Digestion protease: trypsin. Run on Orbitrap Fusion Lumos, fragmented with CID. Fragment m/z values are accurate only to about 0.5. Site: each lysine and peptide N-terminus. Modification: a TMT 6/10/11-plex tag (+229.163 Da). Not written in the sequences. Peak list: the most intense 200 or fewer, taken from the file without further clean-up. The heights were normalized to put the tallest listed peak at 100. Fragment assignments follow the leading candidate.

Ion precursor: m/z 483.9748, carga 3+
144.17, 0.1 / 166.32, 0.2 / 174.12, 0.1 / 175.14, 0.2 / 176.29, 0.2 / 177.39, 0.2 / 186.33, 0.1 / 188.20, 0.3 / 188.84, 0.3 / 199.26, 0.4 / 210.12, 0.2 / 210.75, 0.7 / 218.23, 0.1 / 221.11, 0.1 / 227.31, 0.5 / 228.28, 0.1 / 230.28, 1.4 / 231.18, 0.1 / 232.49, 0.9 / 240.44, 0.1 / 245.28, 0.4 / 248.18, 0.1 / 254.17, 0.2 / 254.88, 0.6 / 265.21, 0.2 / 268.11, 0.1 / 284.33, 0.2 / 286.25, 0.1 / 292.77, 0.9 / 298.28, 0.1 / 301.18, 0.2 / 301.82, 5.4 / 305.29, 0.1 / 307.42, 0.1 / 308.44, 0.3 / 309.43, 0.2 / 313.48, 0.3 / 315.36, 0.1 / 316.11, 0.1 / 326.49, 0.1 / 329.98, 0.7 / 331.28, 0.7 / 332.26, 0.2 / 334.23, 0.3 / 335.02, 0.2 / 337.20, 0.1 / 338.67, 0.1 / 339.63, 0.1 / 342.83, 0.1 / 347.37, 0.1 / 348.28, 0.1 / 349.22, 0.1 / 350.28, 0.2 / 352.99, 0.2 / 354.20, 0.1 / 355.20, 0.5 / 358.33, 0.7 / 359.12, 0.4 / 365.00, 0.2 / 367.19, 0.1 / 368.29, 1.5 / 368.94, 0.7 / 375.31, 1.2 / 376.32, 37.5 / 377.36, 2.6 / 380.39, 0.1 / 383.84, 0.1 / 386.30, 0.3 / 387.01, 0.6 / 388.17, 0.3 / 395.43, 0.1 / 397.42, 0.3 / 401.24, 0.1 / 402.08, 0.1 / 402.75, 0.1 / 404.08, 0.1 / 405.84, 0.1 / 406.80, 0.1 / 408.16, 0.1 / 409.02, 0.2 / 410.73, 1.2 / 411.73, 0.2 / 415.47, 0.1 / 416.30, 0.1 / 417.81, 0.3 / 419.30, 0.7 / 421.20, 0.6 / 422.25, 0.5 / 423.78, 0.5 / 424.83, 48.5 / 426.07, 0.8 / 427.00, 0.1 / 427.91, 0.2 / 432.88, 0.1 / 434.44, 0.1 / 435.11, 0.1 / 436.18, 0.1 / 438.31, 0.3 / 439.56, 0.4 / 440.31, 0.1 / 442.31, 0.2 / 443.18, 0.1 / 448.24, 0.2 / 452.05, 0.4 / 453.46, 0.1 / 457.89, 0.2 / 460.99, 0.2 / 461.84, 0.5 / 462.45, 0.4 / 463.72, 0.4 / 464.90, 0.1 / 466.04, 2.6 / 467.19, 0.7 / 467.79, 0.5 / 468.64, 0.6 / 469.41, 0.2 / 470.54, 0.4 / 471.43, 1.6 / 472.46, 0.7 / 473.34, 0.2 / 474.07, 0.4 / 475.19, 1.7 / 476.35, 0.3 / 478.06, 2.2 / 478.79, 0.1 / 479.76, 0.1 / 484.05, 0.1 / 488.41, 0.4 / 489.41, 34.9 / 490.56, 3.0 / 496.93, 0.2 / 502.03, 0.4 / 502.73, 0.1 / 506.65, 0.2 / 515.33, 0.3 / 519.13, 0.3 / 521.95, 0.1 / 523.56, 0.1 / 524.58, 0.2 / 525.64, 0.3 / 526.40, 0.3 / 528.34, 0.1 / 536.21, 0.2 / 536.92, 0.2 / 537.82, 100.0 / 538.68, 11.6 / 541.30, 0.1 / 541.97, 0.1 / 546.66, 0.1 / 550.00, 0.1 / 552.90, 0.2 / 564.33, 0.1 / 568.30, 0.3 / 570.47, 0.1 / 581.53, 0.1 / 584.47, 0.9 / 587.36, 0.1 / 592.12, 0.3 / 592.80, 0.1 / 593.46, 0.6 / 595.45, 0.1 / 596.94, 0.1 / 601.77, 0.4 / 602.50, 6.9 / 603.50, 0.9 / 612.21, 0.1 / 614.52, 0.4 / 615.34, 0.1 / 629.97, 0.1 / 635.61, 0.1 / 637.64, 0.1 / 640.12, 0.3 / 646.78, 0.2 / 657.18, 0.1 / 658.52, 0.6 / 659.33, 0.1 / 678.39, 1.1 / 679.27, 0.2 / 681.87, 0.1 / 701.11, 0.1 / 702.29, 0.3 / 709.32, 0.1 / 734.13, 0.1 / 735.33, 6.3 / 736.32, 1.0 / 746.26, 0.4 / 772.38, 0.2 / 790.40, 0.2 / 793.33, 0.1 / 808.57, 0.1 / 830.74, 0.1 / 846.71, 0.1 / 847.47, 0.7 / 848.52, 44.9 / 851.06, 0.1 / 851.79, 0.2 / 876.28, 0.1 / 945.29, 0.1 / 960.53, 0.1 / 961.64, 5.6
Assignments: {"376.32": "y1 +K", "489.41": "y2 +L", "602.50": "y3 +L", "301.82": "y3^2", "735.33": "b5", "848.52": "b6 +L", "424.83": "b6^2", "961.64": "b7 +L", "537.82": "b8^2 +L", "478.06": "p-H2O^3", "377.36": "y1 M+1", "490.56": "y2 M+1", "603.50": "y3 M+1", "736.32": "b5 M+1"}
Best candidate: DLGYGLLLK
Estimated confidence: 0.99
Modifications: only the fixed ones | Share of listed intensity explained: 82% | Measured neutral mass: 1448.903 Da | Order not fixed by the main ion series: D1-G5